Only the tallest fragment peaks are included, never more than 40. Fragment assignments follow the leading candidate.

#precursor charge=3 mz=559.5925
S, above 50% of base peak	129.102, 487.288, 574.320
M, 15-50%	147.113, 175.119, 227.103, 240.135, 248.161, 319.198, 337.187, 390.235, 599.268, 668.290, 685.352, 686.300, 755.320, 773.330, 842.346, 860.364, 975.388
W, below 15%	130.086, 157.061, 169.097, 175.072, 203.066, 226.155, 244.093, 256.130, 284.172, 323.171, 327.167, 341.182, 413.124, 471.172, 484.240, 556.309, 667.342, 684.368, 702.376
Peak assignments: 129.102 y1-H2O+ | 130.086 y1-NH3+ | 147.113 y1+ | 157.061 internal SS-H2O | 169.097 b3-H2O++ | 175.072 internal SS | 203.066 internal DS | 226.155 b2+ | 227.103 internal PE | 240.135 internal PAA | 244.093 internal N[Deamidated]Q | 248.161 y2+ | 256.130 internal SPA | 319.198 y3+ | 327.167 internal SPAA | 337.187 b3-H2O+ | 341.182 internal PAAT | 390.235 y4+ | 471.172 internal PEED | 484.240 b4+ | 487.288 y5+ | 556.309 y6-H2O+ | 574.320 y6+ | 599.268 b5+ | 668.290 b6-H2O+ | 684.368 y7-H2O+ | 685.352 y7-NH3+ | 686.300 b6+ | 702.376 y7+ | 755.320 b7-H2O+ | 773.330 b7+ | 842.346 b8-H2O+ | 860.364 b8+ | 975.388 b9+
Shortlist:
1. KPEEDSSSN[Deamidated]QSPAATK (0.99)
Theoretical neutral mass: 1675.7537 Da | Mass error: +1.2 ppm | Share of listed intensity explained: 93% | Backbone bonds with an ion: 13 of 15 | From protein: Reticulon-1 (RTN1, Q16799) | Residues: 553-568 | Neutral mass: 1675.756 Da

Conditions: The specimen is from Homo sapiens. Conditions of this sample: clinical group: histologically normal; time: adult; material: frontal cortex; extract: SDS-PAGE gel protein fractionation; method: gel fractionation, LTQ Orbitrap Elite; fraction: 08. Proteolytic enzyme: trypsin. Fragmentation by HCD.